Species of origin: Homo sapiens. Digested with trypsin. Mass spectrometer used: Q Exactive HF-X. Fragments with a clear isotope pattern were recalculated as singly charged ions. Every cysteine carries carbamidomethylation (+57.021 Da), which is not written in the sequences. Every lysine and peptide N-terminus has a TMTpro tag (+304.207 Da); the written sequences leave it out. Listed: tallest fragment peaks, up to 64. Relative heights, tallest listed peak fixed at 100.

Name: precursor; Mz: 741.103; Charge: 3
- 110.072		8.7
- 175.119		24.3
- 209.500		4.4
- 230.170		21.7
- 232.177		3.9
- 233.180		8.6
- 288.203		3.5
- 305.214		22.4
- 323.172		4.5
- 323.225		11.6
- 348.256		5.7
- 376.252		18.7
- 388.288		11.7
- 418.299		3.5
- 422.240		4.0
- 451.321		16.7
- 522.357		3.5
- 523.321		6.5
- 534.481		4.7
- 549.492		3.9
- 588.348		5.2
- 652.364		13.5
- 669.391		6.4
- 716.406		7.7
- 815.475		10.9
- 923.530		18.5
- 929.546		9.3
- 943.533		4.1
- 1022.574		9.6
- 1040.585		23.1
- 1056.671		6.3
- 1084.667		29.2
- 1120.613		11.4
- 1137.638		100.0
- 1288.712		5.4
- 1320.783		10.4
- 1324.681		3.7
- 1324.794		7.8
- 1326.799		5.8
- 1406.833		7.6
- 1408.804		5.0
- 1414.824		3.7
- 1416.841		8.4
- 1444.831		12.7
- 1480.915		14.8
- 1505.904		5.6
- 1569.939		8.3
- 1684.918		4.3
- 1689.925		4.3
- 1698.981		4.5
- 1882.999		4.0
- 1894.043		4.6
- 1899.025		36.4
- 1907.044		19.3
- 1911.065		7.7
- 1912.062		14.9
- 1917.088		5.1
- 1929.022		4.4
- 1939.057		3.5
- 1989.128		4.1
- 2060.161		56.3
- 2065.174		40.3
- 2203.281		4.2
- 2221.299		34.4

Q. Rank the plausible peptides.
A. AFEKPPQVQTQALR
Estimated confidence: 99%

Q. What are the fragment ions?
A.
  175.119 y(1)+
  288.203 y(2)+
  588.348 y(5)+
  716.406 y(6)+
  815.475 y(7)+
  943.533 y(8)+
  1040.585 y(9)+
  1137.638 y(10)+
  1569.939 y(11)+
  1698.981 y(12)+
  923.530 y(13)++
  376.252 b(1)+
  523.321 b(2)+
  652.364 b(3)+
  1084.667 b(4)+
  1406.833 b(7)+
  1505.904 b(8)+
  1022.574 y(9)-H2O+
  1120.613 y(10)-NH3+
  1917.088 b(12)-NH3+
  348.256 a(1)+
  1056.671 a(4)+
  2221.299 p+
  323.172 internal PPQ
  422.240 internal PPQV
  305.214 tag ion

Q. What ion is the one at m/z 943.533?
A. The peak at m/z 943.533 is assigned to y(8)+, which represents the last 8 residues (QVQTQALR), charge 1+.

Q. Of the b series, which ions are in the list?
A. b1, b2, b3, b4, b7 and b8.